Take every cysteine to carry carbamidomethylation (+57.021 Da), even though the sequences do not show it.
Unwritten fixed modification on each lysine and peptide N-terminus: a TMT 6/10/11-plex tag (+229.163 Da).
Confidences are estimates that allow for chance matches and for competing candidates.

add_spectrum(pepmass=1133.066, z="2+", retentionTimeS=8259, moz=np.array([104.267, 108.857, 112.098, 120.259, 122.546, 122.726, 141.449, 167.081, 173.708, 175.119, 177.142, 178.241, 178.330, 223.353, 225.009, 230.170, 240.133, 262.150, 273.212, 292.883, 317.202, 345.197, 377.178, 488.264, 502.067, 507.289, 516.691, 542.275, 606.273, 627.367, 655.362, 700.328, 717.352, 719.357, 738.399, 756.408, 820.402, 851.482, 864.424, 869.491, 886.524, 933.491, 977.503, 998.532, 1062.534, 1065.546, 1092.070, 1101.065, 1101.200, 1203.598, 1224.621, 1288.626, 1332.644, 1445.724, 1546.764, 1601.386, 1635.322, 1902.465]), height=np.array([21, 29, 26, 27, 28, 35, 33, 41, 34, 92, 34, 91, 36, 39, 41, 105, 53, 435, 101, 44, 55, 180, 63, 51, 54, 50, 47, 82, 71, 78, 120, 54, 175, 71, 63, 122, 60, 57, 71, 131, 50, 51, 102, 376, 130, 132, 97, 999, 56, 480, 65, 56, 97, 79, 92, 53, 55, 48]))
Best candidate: DM(ox)NLTLEPEIFPAATDSR
Match probability: 0.99
Modified residues: oxidation on M2 | Molecular formula: C95[13C]4H158N23[15N]O34S | Intensity explained: 74% | Precursor neutral mass: 2264.117 Da
Matched peaks: 175.119 y1, 230.170 cleaved tag, 240.133 PAA internal, 262.150 y2, 317.202 a1, 345.197 b1, 377.178 y3, 542.275 b3-CH4SO, 606.273 b3, 655.362 b4-CH4SO, 700.328 y7-NH3, 717.352 y7, 719.357 b4, 756.408 b5-CH4SO, 820.402 b5, 864.424 y8, 869.491 b6-CH4SO, 933.491 b6, 977.503 y9, 998.532 b7-CH4SO, 1062.534 b7, 1101.065 precursor-CH4SO++, 1203.598 y11, 1224.621 b9-CH4SO, 1288.626 b9, 1332.644 y12, 1445.724 y13, 1546.764 y14

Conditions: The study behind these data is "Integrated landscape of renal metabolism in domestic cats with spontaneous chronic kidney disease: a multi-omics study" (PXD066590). Organism: Felis catus. The sample: material: kidney cortex. The proteins underwent trypsin digestion. The instrument in this experiment was Orbitrap Fusion Lumos.